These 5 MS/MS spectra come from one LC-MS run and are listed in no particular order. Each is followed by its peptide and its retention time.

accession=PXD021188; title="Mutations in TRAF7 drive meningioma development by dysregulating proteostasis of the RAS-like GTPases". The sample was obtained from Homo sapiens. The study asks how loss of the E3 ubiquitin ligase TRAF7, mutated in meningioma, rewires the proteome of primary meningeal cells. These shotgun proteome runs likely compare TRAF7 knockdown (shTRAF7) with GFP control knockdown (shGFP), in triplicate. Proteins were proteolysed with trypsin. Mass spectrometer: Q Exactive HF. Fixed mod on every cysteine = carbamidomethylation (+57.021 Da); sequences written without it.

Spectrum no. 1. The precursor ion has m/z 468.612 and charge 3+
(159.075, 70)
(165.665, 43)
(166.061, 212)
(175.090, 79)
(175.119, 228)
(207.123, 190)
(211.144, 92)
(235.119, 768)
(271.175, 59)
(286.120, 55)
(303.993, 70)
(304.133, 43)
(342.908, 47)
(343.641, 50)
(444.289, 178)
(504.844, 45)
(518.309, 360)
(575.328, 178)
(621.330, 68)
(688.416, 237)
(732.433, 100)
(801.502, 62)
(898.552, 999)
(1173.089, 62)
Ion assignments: 175.119 is y1, 444.289 is y4, 575.328 is y5, 688.416 is y6, 801.502 is y7, 898.552 is y8, 518.309 is y9^2+, 159.075 is b2, 271.175 is y2-NH3, 207.123 is internal PH-CO, 211.144 is internal IP, 235.119 is internal PH
Likeliest peptide: SAIPHPLIMGVIR
Certainty: 0.99
Eluted at 101.2 min

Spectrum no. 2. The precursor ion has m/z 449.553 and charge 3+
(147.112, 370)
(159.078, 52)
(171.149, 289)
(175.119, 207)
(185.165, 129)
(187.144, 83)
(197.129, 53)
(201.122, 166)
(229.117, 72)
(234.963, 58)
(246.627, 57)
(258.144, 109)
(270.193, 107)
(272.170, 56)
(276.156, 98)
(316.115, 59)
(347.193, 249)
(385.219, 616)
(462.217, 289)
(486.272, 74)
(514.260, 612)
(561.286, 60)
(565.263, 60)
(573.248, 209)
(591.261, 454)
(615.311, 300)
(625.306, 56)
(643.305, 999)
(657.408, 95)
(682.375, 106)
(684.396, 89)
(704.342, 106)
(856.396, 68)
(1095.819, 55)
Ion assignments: 147.112 is y1, 276.156 is y2, 347.193 is y3, 462.217 is y4, 591.261 is y5, 704.342 is y6, 270.193 is b2, 385.219 is b3, 514.260 is b4, 643.305 is b5, 258.144 is y2-H2O, 573.248 is y5-H2O, 615.311 is a5, 201.122 is internal LD-CO, 229.117 is internal LD, 316.115 is internal EDA
Likeliest peptide: RLDEELEDAEK
Certainty: 0.99
Eluted at 59.7 min

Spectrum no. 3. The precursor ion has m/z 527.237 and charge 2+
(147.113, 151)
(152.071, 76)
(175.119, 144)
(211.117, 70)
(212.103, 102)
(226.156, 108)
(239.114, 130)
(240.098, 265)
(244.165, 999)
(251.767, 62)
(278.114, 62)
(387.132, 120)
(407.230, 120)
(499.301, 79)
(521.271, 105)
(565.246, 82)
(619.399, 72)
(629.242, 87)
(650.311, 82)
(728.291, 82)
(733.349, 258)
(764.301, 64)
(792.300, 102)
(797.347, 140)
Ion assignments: 147.113 is y1, 244.165 is y2, 407.230 is y3, 521.271 is y4, 650.311 is y5, 797.347 is y6, 226.156 is y2-H2O, 733.349 is y6-CH4SO, 239.114 is b2-H2O, 240.098 is b2-NH3, 387.132 is b3-NH3, 629.242 is b5-H2O, 792.300 is b6-H2O, 278.114 is internal NY
Likeliest peptide: QQM(+15.99)ENYPK
Certainty: 0.99
Eluted at 33.4 min

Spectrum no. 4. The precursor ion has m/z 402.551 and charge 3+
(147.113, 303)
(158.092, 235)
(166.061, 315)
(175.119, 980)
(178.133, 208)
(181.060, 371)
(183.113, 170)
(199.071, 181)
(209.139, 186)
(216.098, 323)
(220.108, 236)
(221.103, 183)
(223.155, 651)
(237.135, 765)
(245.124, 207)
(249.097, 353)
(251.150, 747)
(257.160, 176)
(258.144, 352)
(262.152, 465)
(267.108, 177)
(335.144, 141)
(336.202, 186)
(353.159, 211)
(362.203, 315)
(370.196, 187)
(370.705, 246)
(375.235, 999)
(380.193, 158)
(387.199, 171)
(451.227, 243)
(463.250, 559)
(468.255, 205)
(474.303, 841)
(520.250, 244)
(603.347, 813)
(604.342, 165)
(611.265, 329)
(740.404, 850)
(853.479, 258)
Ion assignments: 175.119 is y1, 262.152 is y2, 375.235 is y3, 474.303 is y4, 603.347 is y5, 740.404 is y6, 370.705 is y6^2+, 853.479 is y7, 216.098 is b2, 353.159 is b3, 158.092 is y1-NH3, 245.124 is y2-NH3, 199.071 is b2-NH3, 335.144 is b3-H2O, 223.155 is internal HL-CO, 249.097 is internal HE-H2O, 251.150 is internal HL, 267.108 is internal HE, 380.193 is internal LHE
Likeliest peptide: SQHLHEVLSR
Certainty: 0.99
Eluted at 39.4 min

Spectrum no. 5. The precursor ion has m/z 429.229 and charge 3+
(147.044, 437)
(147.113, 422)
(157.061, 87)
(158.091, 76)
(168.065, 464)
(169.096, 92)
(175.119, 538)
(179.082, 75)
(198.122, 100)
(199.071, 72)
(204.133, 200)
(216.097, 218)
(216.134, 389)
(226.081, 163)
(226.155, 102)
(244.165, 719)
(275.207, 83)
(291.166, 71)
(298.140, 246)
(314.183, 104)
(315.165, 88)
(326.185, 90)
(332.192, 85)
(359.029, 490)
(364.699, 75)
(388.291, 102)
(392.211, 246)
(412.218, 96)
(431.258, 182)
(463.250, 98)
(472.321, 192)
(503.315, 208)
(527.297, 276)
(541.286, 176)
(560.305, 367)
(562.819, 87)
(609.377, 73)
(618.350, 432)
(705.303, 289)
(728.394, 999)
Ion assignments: 147.113 is y1, 204.133 is y2, 332.192 is y3, 431.258 is y4, 216.134 is y4^2+, 560.305 is y5, 728.394 is y7, 364.699 is y7^2+, 314.183 is y3-H2O, 463.250 is y9-H2O^2+, 226.081 is b2-H2O, 216.097 is a2, 315.165 is a3, 298.140 is internal PAE
Likeliest peptide: NEVSKPAEVQGK
Certainty: 0.99
Eluted at 35.1 min